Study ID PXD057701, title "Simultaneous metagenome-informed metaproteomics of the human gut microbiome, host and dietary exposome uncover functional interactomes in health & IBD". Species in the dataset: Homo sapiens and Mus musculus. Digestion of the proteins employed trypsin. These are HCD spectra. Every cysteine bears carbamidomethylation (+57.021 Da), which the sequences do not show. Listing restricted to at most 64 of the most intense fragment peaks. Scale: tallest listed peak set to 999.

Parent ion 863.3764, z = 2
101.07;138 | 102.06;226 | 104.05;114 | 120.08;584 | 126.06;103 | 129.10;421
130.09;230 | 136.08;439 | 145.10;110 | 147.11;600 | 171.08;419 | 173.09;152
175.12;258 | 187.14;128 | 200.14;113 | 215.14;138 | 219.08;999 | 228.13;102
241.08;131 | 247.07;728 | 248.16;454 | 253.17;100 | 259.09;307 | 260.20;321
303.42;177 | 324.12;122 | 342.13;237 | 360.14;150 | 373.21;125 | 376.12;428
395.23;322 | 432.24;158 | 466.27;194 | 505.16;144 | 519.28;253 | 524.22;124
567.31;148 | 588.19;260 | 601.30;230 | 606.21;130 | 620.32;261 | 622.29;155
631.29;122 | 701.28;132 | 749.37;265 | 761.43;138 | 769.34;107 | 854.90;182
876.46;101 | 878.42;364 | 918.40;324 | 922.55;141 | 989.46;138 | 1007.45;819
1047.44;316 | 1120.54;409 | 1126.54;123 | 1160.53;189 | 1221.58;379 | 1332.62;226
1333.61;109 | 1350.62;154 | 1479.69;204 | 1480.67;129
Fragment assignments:
imm(E) 102.06
imm(M) 104.05
y1-H2O+ 129.10
y1-NH3+ 130.09
y1+ 147.11
int. TI-CO 187.14
int. TI 215.14
a2+ 219.08
int. EE-H2O 241.08
b2+ 247.07
int. EE 259.09
y2+ 260.20
int. EET-H2O 342.13
int. EET 360.14
b3+ 376.12
y4+ 432.24
b4+ 505.16
y5+ 519.28
b5-H2O+ 588.19
b5+ 606.21
y6+ 620.32
b6-H2O+ 701.28
y7+ 749.37
y8+ 878.42
y9+ 1007.45
y10+ 1120.54
y11+ 1221.58
y12-H2O+ 1332.62
y12-NH3+ 1333.61
y12+ 1350.62
Plausible peptides:
1) DMEETIEEETSGDLK: 0.99
PTMs: none
Formula: C69H112N16O33S
Precursor mass error: +4.9 ppm
Share of listed intensity explained: 58%
Bonds covered: 12 of 14
Species: Mus musculus
Observed mass: 1724.738 Da